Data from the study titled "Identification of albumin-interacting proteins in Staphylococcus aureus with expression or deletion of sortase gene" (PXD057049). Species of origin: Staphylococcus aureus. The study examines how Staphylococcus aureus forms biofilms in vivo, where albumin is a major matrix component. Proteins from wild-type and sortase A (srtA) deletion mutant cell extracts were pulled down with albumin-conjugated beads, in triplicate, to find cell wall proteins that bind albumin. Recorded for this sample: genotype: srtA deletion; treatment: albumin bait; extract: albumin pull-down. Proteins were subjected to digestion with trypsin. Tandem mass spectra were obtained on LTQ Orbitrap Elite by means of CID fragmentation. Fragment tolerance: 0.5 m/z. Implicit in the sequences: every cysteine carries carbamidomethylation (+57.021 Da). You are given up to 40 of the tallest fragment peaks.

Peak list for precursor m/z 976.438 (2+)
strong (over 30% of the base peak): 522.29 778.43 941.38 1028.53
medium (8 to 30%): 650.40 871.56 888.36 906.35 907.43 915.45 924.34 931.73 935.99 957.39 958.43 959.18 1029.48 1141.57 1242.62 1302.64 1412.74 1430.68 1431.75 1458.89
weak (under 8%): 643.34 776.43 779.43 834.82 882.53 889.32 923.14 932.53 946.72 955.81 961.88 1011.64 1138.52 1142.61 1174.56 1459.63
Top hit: ESNYSETISYQQPSYR (almost certain)
Formula: C84H122N22O32
Calculated mass: 1950.8595 Da
Share of listed intensity explained: 67%
Bond coverage: 8 of 15
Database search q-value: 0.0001
Protein's organism: Staphylococcus aureus
Precursor neutral mass: 1950.861 Da
Fragment matches: 522.29 is y4; 650.40 is y5; 778.43 is y6; 779.43 is y6+i; 906.35 is b8-H2O; 924.34 is b8; 941.38 is y7; 1028.53 is y8; 1029.48 is y8+i; 1141.57 is y9; 1142.61 is y9+i; 1174.56 is b10; 1242.62 is y10; 1302.64 is b11; 1412.74 is b12-H2O; 1430.68 is b12; 1431.75 is b12+i; 1458.89 is y12